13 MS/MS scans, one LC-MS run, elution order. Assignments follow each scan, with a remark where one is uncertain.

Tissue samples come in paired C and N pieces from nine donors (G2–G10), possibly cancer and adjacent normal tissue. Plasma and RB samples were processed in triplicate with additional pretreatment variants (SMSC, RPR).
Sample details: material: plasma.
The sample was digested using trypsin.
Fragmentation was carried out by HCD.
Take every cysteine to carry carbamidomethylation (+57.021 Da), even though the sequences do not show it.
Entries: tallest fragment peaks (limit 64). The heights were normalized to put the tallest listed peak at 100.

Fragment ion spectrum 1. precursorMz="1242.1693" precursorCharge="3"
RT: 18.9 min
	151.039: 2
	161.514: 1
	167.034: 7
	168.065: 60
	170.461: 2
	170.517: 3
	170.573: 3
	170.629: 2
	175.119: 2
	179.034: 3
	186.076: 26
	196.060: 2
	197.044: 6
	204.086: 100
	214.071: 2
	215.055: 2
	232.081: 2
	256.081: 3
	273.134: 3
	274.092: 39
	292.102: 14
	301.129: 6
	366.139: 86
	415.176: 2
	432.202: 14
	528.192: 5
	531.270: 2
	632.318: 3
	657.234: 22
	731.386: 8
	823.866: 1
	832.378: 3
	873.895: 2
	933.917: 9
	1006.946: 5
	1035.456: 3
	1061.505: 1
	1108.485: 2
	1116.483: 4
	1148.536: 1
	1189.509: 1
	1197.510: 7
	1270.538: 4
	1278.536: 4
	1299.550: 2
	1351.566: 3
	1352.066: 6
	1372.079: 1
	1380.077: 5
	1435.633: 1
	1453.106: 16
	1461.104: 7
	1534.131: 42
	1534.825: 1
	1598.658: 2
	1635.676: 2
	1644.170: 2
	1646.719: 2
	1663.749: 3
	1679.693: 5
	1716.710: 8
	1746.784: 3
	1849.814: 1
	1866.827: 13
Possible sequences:
1) HYTN(+2059.73)SSQDVTVPCR with an M+1 precursor 0.90
Precursor neutral mass: 3723.486 Da (M+1 peak)
Peak annotations: 175.119 = y1, 432.202 = y3, 531.270 = y4, 632.318 = y5, 731.386 = y6, 1061.505 = y9, 1148.536 = y10, 301.129 = b2, 415.176 = y3-NH3, 273.134 = a2, 168.065 = HexNAc-2H2O, 186.076 = HexNAc-H2O, 204.086 = HexNAc, 274.092 = NeuAc-H2O, 292.102 = NeuAc, 366.139 = HexHexNAc, 528.192 = Hex2HexNAc, 657.234 = HexHexNAcNeuAc, 832.378 = Y0++, 933.917 = Y1++, 1006.946 = Y1+Fuc++, 1035.456 = Y2++, 1108.485 = Y2+Fuc++, 1116.483 = Y3++, 1197.510 = Y4++, 1278.536 = Y5++, 1663.749 = Y0, 1866.827 = Y1

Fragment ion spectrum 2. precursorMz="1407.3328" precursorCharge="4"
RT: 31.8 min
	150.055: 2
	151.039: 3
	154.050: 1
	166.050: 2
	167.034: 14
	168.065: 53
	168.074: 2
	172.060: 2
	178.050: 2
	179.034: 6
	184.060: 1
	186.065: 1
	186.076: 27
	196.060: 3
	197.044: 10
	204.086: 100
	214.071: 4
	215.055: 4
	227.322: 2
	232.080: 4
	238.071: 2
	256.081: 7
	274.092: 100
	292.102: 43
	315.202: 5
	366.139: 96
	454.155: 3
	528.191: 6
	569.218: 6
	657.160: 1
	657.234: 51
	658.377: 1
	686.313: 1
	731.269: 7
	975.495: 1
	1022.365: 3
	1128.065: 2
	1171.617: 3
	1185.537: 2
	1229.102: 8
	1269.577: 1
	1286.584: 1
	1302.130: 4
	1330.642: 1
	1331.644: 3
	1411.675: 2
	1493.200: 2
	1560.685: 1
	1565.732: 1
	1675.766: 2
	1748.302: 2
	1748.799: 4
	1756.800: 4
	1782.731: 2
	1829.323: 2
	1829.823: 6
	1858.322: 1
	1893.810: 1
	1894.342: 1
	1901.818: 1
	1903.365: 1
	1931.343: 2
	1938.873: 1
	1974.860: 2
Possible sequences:
1) ADGTVNQIEGEATPVN(+3372.19)LTEPAK 0.90
Precursor neutral mass: 5625.302 Da
Peak annotations: 315.202 = y3, 658.377 = y6, 686.313 = b7, 1185.537 = b12, 1286.584 = b13, 168.065 = HexNAc-2H2O, 186.076 = HexNAc-H2O, 204.086 = HexNAc, 274.092 = NeuAc-H2O, 292.102 = NeuAc, 366.139 = HexHexNAc, 528.191 = Hex2HexNAc, 657.234 = HexHexNAcNeuAc, 1229.102 = Y1++, 1302.130 = Y1+Fuc++, 1330.642 = Y2++, 1411.675 = Y3++

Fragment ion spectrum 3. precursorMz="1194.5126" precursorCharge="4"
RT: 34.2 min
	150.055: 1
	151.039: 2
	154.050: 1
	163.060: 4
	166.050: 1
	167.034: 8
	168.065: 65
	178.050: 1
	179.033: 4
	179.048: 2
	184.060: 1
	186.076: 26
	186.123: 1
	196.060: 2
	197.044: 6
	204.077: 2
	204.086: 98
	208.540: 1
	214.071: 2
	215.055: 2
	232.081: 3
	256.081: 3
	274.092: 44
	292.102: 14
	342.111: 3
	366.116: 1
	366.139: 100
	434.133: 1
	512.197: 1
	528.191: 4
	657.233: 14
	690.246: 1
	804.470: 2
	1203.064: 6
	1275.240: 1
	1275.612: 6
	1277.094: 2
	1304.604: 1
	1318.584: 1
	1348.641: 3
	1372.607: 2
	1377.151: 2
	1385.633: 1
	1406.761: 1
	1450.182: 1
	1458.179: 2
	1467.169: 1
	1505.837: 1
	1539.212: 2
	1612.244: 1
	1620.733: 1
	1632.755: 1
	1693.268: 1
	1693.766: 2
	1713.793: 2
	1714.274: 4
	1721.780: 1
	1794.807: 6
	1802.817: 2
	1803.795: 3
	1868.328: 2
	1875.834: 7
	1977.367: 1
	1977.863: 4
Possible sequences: not identified
Precursor neutral mass: 4774.021 Da

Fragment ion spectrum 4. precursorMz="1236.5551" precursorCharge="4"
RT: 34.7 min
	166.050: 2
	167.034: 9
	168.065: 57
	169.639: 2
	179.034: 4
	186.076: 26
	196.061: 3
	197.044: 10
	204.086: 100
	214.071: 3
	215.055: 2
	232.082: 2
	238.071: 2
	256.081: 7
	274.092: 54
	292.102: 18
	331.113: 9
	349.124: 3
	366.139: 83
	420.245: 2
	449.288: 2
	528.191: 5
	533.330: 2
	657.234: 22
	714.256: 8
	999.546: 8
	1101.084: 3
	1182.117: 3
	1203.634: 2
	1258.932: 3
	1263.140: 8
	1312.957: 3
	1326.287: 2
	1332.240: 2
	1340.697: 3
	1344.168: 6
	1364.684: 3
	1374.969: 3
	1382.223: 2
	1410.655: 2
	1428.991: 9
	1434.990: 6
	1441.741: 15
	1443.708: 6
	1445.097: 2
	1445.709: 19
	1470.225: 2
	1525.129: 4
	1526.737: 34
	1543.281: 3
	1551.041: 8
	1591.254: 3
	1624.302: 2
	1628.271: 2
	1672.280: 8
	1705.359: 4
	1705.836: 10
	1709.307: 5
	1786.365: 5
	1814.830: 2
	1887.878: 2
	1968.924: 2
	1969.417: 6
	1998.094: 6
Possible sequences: none found
Precursor neutral mass: 4942.191 Da

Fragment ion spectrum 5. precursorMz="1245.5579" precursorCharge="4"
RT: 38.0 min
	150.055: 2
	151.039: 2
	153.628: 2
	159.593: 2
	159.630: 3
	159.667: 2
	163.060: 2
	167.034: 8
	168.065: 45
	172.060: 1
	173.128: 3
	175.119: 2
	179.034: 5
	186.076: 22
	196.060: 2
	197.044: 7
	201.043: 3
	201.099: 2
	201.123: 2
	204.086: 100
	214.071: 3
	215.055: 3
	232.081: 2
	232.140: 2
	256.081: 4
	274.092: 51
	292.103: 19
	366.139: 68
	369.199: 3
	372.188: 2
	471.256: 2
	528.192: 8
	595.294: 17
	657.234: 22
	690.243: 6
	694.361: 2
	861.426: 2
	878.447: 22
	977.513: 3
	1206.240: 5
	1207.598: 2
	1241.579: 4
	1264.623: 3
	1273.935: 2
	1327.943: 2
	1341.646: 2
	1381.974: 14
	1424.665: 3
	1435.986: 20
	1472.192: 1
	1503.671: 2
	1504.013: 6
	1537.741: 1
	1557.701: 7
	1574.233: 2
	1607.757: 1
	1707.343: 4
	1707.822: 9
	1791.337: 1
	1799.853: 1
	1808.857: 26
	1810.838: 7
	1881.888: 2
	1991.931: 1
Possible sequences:
1) SLGNVNFTVSAEALESQELCGTEVPSVPEHGR carrying about 1566 Da of N-glycan of unsettled composition 0.90
Precursor neutral mass: 4978.202 Da
Peak annotations: 175.119 = y1, 232.140 = y2, 369.199 = y3, 595.294 = y5, 694.361 = y6, 878.447 = y8, 977.513 = y9, 1207.598 = y11, 1264.623 = y12, 1424.665 = y13, 1537.741 = y14, 1881.888 = y17, 1241.579 = y23++, 1341.646 = y25++, 1472.192 = y27++, 201.123 = b2, 372.188 = b4, 471.256 = b5, 861.426 = y8-NH3, 173.128 = a2, 168.065 = HexNAc-2H2O, 186.076 = HexNAc-H2O, 204.086 = HexNAc, 366.139 = HexHexNAc, 528.192 = Hex2HexNAc, 1206.240 = Y1+++, 1273.935 = Y2+++, 1327.943 = Y3+++, 1381.974 = Y4+++, 1435.986 = Y5+++, 1808.857 = Y1++

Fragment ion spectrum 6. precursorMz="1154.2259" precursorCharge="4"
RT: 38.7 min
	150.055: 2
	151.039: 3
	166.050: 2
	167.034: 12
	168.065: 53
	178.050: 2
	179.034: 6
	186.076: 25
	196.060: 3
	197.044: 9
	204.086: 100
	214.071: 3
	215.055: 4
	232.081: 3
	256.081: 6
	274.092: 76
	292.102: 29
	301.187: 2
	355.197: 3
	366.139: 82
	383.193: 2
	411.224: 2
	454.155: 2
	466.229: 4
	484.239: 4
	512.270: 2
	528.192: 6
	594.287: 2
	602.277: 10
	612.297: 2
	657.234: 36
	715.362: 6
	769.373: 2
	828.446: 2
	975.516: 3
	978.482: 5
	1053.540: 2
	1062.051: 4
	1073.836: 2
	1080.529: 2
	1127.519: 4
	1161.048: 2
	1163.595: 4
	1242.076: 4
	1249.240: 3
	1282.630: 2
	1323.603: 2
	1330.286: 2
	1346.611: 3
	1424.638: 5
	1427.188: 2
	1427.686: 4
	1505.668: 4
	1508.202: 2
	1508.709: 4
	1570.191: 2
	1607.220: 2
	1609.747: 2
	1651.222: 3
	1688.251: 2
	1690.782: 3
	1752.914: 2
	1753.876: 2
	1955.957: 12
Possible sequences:
1) YTGN(+2861.00)ASALFILPDQDK 0.90
Precursor neutral mass: 4612.874 Da
Peak annotations: 602.277 = y5, 715.362 = y6, 828.446 = y7, 975.516 = y8, 168.065 = HexNAc-2H2O, 186.076 = HexNAc-H2O, 204.086 = HexNAc, 274.092 = NeuAc-H2O, 292.102 = NeuAc, 366.139 = HexHexNAc, 528.192 = Hex2HexNAc, 657.234 = HexHexNAcNeuAc, 978.482 = Y1++, 1161.048 = Y3++, 1242.076 = Y4++, 1752.914 = Y0, 1955.957 = Y1

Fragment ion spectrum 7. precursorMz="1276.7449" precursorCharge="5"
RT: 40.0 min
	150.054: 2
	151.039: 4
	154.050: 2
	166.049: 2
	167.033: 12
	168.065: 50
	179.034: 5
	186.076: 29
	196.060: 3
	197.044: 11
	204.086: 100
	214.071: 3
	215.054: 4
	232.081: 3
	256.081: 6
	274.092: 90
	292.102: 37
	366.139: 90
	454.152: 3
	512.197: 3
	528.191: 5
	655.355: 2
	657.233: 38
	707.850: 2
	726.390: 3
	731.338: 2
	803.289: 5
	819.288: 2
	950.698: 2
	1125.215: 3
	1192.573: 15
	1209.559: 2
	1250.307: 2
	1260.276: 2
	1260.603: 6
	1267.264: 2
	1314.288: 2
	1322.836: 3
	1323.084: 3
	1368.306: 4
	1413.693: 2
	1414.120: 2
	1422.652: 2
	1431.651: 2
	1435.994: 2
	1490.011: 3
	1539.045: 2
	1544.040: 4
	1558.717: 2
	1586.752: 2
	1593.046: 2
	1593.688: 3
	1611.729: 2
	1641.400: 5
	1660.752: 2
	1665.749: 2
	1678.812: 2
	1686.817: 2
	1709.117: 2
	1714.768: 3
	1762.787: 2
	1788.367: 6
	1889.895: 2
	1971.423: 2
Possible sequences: not identified
Precursor neutral mass: 6378.688 Da

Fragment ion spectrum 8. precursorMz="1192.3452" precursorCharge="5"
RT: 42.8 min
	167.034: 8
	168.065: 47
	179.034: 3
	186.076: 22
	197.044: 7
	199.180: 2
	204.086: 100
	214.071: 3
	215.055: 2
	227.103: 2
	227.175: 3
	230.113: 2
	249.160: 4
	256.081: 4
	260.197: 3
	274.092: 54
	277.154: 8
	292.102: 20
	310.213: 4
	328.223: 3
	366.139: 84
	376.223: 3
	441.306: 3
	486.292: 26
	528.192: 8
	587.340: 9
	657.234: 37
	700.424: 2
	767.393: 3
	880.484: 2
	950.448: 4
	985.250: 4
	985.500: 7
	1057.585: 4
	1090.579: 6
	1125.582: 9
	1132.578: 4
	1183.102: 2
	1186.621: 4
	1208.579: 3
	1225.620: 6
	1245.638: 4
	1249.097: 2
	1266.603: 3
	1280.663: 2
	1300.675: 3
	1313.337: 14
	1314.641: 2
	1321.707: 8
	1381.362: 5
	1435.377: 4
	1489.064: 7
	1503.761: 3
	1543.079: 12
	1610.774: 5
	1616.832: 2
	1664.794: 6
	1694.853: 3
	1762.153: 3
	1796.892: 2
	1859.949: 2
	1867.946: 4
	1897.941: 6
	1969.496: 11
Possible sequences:
1) IITILEEEMNVSVCGLYTYGKPVPGHVTVSICR carrying about 2223 Da of N-glycan of unsettled composition 0.90
Precursor neutral mass: 5956.690 Da
Peak annotations: 1125.582 = y10, 1321.707 = y12, 1132.578 = y20++, 1225.620 = y22++, 227.175 = b2, 328.223 = b3, 441.306 = b4, 310.213 = b3-H2O, 199.180 = a2, 168.065 = HexNAc-2H2O, 186.076 = HexNAc-H2O, 204.086 = HexNAc, 366.139 = HexHexNAc, 528.192 = Hex2HexNAc, 985.250 = Y1++++, 1245.638 = Y0+++, 1313.337 = Y1+++, 1489.064 = Y4+++, 1543.079 = Y5+++, 1867.946 = Y0++, 1969.496 = Y1++, 249.160 = internal LY-CO, 277.154 = internal LY, 985.500 = Y1++++ isotope

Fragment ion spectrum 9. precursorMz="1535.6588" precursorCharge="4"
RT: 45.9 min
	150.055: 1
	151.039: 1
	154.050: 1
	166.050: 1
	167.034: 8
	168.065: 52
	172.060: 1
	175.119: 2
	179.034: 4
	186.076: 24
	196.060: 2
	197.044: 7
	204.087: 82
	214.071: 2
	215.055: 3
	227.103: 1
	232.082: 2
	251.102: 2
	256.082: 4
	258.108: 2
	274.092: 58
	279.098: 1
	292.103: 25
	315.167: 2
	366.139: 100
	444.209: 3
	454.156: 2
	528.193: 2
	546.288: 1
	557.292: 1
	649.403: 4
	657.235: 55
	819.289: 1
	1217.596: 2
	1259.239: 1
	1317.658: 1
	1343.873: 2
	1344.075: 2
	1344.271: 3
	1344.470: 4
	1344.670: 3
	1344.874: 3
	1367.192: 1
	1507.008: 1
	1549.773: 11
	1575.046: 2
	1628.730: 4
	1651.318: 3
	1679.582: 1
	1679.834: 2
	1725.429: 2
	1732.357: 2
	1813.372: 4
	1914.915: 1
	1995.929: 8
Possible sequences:
1) SVQEIQATFFYFTPNKTEDTIFLR carrying about 3244 Da of N-glycan of unsettled composition 0.90
Precursor neutral mass: 6138.606 Da
Peak annotations: 175.119 = y1, 649.403 = y5, 315.167 = b3, 444.209 = b4, 557.292 = b5, 168.065 = HexNAc-2H2O, 186.076 = HexNAc-H2O, 204.087 = HexNAc, 274.092 = NeuAc-H2O, 292.103 = NeuAc, 366.139 = HexHexNAc, 528.193 = Hex2HexNAc, 657.235 = HexHexNAcNeuAc, 1549.773 = Y1++, 1651.318 = Y2++, 1813.372 = Y4++, 258.108 = internal QE

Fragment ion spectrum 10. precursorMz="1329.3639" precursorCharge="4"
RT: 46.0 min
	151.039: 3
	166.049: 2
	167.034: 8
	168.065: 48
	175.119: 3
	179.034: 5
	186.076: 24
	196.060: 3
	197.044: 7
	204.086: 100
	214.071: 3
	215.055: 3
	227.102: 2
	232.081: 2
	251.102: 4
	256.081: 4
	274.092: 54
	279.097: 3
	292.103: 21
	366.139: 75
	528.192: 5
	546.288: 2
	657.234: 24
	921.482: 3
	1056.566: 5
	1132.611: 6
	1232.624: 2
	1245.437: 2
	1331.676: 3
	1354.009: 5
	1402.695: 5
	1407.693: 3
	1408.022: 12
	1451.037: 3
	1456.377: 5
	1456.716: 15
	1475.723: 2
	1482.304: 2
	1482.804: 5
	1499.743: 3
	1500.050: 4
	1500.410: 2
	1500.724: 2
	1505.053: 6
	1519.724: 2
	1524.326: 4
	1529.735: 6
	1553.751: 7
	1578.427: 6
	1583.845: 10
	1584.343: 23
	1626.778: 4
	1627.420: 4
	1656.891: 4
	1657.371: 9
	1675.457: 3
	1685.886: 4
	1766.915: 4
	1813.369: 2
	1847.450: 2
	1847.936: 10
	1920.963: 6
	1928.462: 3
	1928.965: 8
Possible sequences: no peptide assigned
Precursor neutral mass: 5313.426 Da

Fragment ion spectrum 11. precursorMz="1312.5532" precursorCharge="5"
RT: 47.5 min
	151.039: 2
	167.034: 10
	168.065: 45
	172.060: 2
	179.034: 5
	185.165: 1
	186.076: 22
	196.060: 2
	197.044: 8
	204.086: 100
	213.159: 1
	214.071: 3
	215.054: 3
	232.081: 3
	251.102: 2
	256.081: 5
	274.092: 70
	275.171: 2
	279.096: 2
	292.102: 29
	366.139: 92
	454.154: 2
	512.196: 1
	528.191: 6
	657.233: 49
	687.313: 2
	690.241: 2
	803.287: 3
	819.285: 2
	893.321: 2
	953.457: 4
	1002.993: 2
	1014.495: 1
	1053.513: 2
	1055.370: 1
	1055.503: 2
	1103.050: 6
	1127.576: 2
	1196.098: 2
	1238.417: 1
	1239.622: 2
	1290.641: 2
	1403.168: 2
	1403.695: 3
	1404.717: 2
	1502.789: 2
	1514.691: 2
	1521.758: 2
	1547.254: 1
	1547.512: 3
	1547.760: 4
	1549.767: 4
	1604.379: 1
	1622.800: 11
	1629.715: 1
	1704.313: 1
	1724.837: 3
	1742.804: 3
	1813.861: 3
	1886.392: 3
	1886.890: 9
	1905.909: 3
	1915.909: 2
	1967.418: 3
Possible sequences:
1) IVLDPSGSMNIYLVLDGSDSIGASNFTGAK with an N-glycan of about 3517 Da, composition not settled 0.90
Precursor neutral mass: 6557.730 Da
Peak annotations: 275.171 = y3, 213.159 = b2, 1014.495 = b10, 1127.576 = b11, 1290.641 = b12, 1502.789 = b14, 185.165 = a2, 168.065 = HexNAc-2H2O, 186.076 = HexNAc-H2O, 204.086 = HexNAc, 274.092 = NeuAc-H2O, 292.102 = NeuAc, 366.139 = HexHexNAc, 528.191 = Hex2HexNAc, 657.233 = HexHexNAcNeuAc, 1622.800 = Y1++, 1886.392 = Y4++, 1967.418 = Y5++, 1886.890 = Y4++ isotope

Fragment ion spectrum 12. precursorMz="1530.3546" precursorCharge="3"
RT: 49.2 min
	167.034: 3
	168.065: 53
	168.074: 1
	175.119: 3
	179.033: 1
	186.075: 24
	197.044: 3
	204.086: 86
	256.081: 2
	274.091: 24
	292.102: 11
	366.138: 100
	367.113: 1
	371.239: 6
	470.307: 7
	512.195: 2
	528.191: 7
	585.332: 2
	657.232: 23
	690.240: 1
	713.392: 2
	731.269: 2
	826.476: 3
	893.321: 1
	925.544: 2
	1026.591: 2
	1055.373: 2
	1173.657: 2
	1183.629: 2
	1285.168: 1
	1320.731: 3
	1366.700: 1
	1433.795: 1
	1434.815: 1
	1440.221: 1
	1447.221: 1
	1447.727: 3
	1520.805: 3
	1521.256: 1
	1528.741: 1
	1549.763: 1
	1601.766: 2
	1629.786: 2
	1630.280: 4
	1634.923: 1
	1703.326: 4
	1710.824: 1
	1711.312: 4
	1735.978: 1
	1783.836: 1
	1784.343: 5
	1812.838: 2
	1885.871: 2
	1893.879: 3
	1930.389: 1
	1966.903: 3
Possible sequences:
1) VSN(+2424.87)QTLSLFFTVLQDVPVR with an M+1 precursor 0.90
Precursor neutral mass: 4588.042 Da (M+1 peak)
Peak annotations: 175.119 = y1, 371.239 = y3, 470.307 = y4, 585.332 = y5, 713.392 = y6, 826.476 = y7, 925.544 = y8, 1026.591 = y9, 1173.657 = y10, 1320.731 = y11, 168.065 = HexNAc-2H2O, 186.075 = HexNAc-H2O, 204.086 = HexNAc, 274.091 = NeuAc-H2O, 292.102 = NeuAc, 366.138 = HexHexNAc, 512.195 = HexHexNAcFuc, 528.191 = Hex2HexNAc, 657.232 = HexHexNAcNeuAc, 1183.629 = Y1++, 1285.168 = Y2++, 1447.221 = Y4++, 1447.727 = Y4++ isotope

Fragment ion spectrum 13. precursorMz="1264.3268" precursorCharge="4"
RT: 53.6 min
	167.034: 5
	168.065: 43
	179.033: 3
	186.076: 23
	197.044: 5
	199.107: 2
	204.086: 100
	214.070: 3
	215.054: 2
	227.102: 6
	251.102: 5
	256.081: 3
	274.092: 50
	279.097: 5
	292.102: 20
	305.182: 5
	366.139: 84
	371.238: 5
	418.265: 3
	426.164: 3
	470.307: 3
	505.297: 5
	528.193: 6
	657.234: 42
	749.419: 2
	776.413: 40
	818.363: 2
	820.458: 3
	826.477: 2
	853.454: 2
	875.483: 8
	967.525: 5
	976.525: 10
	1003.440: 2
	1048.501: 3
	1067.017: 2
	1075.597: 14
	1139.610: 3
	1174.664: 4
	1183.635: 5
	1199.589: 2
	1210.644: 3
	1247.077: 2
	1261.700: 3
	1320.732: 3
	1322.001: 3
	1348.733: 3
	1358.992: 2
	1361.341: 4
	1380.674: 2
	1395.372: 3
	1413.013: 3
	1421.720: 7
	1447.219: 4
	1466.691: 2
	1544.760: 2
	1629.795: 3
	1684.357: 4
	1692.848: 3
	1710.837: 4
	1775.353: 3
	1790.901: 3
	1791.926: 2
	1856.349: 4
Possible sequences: unidentified
Precursor neutral mass: 5053.278 Da